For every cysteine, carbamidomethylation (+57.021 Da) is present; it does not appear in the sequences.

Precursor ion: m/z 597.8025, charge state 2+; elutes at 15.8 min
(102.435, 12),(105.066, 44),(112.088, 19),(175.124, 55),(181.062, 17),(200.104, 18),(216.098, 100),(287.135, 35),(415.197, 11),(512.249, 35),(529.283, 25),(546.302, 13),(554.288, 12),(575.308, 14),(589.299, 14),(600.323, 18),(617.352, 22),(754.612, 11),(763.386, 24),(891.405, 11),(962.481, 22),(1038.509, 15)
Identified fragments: 546.30 = y5; 617.35 = y6; 554.29 = y10^2; 216.10 = b2; 287.14 = b3; 415.20 = b4; 529.28 = y5-NH3; 600.32 = y6-NH3; 763.39 = y7-NH3; 962.48 = y9-NH3; 589.30 = precursor-NH3^2; 200.10 = int(QA); 112.09 = imm R-NH3
Suggested sequence: SQAQYAGTGRR
Estimated confidence: 99%
Modified residues: none | Elemental formula: C48H79N19O17 | Precursor mass error: +0.3 ppm | Explained intensity: 61% | Protein's organism: Streptococcus pneumoniae | Measured neutral mass: 1193.590 Da

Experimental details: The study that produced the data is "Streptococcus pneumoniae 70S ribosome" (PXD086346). This sample is of Streptococcus pneumoniae TIGR4 origin. Experimental condition: strain: TIGR4; material: purified 70S ribosome; extract: in-gel trypsin digest, three gel slices. Protease: trypsin. MS instrument: Q Exactive HF.